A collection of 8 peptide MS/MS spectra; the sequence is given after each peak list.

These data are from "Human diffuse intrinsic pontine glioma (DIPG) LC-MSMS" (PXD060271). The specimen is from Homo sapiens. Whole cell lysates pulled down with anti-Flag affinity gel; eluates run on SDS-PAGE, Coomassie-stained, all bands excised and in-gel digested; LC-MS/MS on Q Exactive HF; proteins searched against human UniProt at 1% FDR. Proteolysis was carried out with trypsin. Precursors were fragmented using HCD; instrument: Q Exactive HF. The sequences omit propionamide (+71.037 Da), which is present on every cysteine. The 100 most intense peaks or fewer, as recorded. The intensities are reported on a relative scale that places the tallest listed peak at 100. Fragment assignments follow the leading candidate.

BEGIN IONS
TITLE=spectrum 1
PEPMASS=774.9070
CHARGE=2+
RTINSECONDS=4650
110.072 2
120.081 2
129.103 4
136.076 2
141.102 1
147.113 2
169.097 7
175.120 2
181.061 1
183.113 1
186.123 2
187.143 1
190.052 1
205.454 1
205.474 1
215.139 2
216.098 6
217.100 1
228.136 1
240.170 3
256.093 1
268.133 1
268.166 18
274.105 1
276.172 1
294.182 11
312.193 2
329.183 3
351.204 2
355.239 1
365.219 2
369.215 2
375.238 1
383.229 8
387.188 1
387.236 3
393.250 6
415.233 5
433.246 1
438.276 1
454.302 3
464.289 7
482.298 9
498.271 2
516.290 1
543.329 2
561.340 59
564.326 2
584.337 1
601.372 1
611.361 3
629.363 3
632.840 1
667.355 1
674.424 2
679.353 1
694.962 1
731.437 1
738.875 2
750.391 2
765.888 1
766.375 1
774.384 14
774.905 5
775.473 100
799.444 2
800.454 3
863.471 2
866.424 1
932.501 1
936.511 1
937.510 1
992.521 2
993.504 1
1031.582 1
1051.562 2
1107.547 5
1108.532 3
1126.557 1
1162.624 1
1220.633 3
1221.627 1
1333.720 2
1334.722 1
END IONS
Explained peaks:
120.08,Imm-F
175.12,y1
216.10,b2
217.10,b2 M+1
329.18,b3
564.33,y4
667.36,y11++
679.35,y5
750.39,y6
774.91,p++
863.47,y7
992.52,y8
1107.55,y9
1220.63,y10
1221.63,y10 M+1
1333.72,y11
1334.72,y11 M+1
Putative peptide: SQLIDELADKFNR
Probability correct: 90%
Runners-up: n/a

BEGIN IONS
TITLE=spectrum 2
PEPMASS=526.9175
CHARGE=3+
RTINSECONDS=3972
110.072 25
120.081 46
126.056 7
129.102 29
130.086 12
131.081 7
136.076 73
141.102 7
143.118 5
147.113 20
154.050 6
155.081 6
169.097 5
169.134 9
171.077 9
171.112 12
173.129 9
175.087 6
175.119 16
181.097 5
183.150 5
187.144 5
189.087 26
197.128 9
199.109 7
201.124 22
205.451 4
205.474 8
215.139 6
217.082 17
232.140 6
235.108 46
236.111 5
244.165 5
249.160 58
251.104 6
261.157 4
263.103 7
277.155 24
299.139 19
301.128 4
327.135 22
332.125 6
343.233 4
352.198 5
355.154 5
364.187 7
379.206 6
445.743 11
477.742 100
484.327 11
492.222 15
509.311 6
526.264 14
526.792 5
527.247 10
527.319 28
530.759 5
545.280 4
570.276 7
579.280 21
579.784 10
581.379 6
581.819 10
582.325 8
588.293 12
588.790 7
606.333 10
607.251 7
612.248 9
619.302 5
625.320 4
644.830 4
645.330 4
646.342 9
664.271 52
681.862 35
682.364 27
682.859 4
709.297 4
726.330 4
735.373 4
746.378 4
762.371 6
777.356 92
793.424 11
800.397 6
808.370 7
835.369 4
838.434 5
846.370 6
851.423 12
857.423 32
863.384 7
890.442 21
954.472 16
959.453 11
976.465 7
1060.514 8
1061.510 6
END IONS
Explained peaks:
110.07,Imm-H
136.08,Imm-Y
175.12,y1
189.09,a2
217.08,b2
355.15,y5-NH3++
545.28,y8++
709.30,y5-NH3
726.33,y5
863.38,y6
976.47,y7
Putative peptide: SEVCILHEYMQR
Probability correct: 99%
Runners-up: n/a

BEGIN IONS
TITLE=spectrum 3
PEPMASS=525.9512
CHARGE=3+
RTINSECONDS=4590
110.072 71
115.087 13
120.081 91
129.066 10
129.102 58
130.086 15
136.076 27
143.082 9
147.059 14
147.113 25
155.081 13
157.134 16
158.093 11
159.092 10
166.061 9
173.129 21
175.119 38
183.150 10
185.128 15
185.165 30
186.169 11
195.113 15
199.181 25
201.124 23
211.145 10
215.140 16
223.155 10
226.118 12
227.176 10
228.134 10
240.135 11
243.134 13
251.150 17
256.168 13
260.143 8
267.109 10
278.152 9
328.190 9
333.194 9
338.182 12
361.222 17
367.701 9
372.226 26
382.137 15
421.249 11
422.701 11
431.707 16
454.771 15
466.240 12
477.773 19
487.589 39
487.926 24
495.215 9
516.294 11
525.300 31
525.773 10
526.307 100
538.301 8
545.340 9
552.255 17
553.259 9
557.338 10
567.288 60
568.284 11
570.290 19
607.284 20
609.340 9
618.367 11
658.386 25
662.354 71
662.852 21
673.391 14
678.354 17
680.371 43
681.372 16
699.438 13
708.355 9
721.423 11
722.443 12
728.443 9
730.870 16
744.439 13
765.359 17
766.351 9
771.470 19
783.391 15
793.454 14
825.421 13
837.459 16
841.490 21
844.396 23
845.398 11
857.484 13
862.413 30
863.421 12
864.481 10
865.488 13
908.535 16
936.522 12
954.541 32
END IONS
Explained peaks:
110.07,Imm-H
136.08,Imm-Y
158.09,y1-NH3
173.13,a2
175.12,y1
201.12,b2
338.18,b3
466.24,y3
538.30,b5
567.29,y4
609.34,b6
662.35,y5-H2O
680.37,y5
681.37,y5 M+1
765.36,b7-H2O
783.39,b7
793.45,y6
Putative peptide: TVHSLACLLTQYR
Probability correct: 99%
Runners-up: n/a

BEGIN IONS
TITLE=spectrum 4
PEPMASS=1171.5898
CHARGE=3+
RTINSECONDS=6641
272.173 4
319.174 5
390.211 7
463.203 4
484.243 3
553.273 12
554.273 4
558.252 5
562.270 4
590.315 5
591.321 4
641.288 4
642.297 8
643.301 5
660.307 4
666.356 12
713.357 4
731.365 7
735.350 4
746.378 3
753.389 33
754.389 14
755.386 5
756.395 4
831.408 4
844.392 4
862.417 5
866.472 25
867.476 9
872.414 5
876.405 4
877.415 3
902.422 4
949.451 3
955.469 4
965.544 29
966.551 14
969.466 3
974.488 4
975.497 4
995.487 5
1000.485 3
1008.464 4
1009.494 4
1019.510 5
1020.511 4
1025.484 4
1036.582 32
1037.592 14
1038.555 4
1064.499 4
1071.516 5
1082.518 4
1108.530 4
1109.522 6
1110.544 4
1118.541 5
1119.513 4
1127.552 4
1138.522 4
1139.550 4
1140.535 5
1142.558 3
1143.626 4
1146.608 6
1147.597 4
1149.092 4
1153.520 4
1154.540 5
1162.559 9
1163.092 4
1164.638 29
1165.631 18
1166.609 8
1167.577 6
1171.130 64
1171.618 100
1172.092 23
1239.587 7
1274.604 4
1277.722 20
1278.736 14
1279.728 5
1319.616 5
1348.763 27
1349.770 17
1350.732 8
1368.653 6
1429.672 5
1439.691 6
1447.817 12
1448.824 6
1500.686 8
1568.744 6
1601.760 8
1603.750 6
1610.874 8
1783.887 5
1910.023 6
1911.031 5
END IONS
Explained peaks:
319.17,y3
390.21,y4
553.27,y5
554.27,y5 M+1
666.36,y6
713.36,b6-H2O
731.37,b6
753.39,y7
754.39,y7 M+1
755.39,y7 M+2
756.40,y7 M+3
866.47,y8
867.48,y8 M+1
965.54,y9
966.55,y9 M+1
1008.46,b8-NH3
1025.48,b8
1036.58,y10
1037.59,y10 M+1
1109.52,b19-H2O++
1147.60,y11-NH3
1154.54,b9
1164.64,y11
1274.60,b22++
1277.72,y12
1278.74,y12 M+1
1348.76,y13
1349.77,y13 M+1
1447.82,y14
1448.82,y14 M+1
1610.87,y15
Putative peptide: EKMTQIM[Oxidation]FEAFNTPAM[Oxidation]YVAIQAVLSLYASGR
Probability correct: 95%
Runners-up: n/a

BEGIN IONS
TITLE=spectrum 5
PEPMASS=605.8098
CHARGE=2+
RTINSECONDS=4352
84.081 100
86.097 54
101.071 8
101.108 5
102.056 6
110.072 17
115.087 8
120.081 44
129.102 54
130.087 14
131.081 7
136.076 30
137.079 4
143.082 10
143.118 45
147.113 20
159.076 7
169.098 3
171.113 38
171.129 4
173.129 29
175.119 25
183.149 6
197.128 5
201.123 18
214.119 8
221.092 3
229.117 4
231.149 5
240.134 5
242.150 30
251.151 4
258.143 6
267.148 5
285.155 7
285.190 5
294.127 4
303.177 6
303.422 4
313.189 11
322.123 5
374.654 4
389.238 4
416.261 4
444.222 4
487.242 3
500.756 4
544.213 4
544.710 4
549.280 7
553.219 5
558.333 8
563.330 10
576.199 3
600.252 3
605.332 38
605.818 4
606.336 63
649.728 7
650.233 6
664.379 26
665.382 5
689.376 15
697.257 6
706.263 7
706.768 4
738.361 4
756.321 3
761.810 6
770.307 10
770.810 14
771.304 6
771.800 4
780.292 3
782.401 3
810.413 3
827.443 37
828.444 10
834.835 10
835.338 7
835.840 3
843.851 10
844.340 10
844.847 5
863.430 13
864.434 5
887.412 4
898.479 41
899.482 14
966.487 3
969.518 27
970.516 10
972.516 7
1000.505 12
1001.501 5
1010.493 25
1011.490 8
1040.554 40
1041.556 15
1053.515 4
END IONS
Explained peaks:
86.10,Imm-L/I
101.07,Imm-Q
120.08,Imm-F
173.13,a2
175.12,y1
201.12,b2
313.19,int. QLA
558.33,y5
689.38,y6
863.43,y7
864.43,y7 M+1
1010.49,y8
1011.49,y8 M+1
Putative peptide: TVFCMQLAAR
Probability correct: 99%
Runners-up: n/a

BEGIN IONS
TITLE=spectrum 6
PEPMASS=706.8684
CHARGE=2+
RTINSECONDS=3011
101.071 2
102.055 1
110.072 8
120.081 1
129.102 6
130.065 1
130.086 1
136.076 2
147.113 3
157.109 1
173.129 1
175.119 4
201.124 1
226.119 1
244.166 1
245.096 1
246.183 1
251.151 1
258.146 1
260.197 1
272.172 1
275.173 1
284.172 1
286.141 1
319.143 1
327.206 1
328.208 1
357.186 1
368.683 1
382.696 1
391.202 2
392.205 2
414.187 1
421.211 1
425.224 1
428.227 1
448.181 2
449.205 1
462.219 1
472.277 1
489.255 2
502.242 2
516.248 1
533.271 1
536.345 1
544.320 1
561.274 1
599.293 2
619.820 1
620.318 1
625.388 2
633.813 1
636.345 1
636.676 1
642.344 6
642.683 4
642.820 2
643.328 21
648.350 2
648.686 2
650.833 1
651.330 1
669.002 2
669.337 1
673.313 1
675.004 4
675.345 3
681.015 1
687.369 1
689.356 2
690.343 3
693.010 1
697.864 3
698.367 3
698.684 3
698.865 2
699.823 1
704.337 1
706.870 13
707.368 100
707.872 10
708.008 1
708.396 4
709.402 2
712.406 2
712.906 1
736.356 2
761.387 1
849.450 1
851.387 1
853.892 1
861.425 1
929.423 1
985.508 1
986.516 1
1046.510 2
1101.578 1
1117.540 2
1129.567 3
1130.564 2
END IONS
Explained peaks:
101.07,Imm-Q
102.06,Imm-E
110.07,Imm-H
120.08,Imm-F
129.10,y1-H2O
130.09,y1-NH3
147.11,y1
284.17,y2
428.23,y4
619.82,y11-H2O++
620.32,y11-H2O++ M+1
633.81,b11++
697.86,p-H2O++
698.37,p-H2O++ M+1
698.87,p-H2O++ M+2
704.34,y6
706.87,p++
985.51,b8
986.52,b8 M+1
1129.57,b10
1130.56,b10 M+1
Putative peptide: RQPVLDFESGHK
Probability correct: 99%
Runners-up: n/a

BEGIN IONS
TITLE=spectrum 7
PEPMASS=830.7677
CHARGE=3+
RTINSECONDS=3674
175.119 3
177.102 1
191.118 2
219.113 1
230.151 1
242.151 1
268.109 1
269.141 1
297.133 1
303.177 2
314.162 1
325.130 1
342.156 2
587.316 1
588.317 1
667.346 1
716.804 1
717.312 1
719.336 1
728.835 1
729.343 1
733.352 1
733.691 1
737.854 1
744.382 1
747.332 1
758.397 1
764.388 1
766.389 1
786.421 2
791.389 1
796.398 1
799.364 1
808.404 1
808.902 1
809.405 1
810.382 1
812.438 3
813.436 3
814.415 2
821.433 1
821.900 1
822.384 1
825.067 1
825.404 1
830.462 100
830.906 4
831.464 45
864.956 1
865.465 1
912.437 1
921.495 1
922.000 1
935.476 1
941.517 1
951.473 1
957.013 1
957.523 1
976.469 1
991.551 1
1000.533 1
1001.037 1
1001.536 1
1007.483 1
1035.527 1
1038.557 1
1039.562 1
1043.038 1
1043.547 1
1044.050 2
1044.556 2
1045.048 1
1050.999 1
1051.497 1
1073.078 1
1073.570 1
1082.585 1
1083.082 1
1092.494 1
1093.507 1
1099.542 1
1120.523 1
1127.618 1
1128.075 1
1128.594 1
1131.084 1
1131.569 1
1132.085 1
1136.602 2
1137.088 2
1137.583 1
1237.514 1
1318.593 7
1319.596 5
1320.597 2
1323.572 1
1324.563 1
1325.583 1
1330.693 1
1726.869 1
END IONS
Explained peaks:
175.12,y1
191.12,a2
219.11,b2
667.35,y11-NH3++
744.38,y12++
864.96,y14++
865.47,y14++ M+1
921.50,y15++
922.00,y15++ M+1
957.01,y16++
957.52,y16++ M+1
1000.53,y17++
1001.04,y17++ M+1
1001.54,y17++ M+2
1035.53,y18-NH3++
1044.05,y18++
1044.56,y18++ M+1
1045.05,y18++ M+2
1128.08,y20-NH3++
Putative peptide: AFGQSSALLQHLHVHSGERPYR
Probability correct: 90%
Runners-up: n/a

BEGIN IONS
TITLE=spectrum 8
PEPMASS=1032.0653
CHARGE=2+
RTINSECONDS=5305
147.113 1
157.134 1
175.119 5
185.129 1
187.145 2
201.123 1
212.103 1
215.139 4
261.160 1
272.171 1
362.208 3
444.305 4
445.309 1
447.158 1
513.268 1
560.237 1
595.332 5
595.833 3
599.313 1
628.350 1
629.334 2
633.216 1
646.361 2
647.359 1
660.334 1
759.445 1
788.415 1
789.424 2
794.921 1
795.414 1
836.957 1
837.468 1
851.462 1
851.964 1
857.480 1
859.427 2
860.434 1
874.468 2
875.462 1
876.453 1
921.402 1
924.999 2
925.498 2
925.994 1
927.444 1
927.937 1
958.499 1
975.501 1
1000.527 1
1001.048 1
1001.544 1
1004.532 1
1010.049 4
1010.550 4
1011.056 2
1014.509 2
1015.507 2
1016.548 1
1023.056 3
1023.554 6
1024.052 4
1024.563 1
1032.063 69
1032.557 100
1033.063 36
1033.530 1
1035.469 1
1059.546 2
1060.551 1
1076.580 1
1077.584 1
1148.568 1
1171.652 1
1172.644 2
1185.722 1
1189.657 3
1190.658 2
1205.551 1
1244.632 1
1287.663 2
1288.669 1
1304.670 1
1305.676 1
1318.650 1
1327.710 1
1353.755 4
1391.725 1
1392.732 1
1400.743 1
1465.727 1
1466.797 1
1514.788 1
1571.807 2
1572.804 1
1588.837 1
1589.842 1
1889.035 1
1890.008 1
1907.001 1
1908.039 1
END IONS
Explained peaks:
175.12,y1
187.15,a2
201.12,int. TV
215.14,b2
261.16,int. LF
362.21,b3
444.31,y3
445.31,y3 M+1
595.33,y10++
595.83,y10++ M+1
628.35,b6-H2O
629.33,b6-NH3
646.36,b6
647.36,b6 M+1
759.45,b7
794.92,y14++
851.46,y15++
851.96,y15++ M+1
859.43,y7-NH3
860.43,y7-NH3 M+1
874.47,b8
876.45,y7
925.00,y16++
925.50,y16++ M+1
925.99,y16++ M+2
958.50,y8-NH3
1023.06,p-H2O++
1023.55,p-NH3++
1024.05,p-NH3++ M+1
1032.06,p++
1032.56,p++ M+1
1033.06,p++ M+2
1059.55,y9-NH3
1060.55,y9-NH3 M+1
1076.58,y9
1077.58,y9 M+1
1171.65,y10-H2O
1172.64,y10-NH3
1189.66,y10
1190.66,y10 M+1
1287.66,y11-NH3
1288.67,y11-NH3 M+1
1304.67,y11
1305.68,y11 M+1
1400.74,b13-NH3
1514.79,y13-NH3
1571.81,y14-NH3
1572.80,y14-NH3 M+1
1588.84,y14
1589.84,y14 M+1
Putative peptide: TLFLGNLDITVTESDLRR
Probability correct: 99%
Runners-up: n/a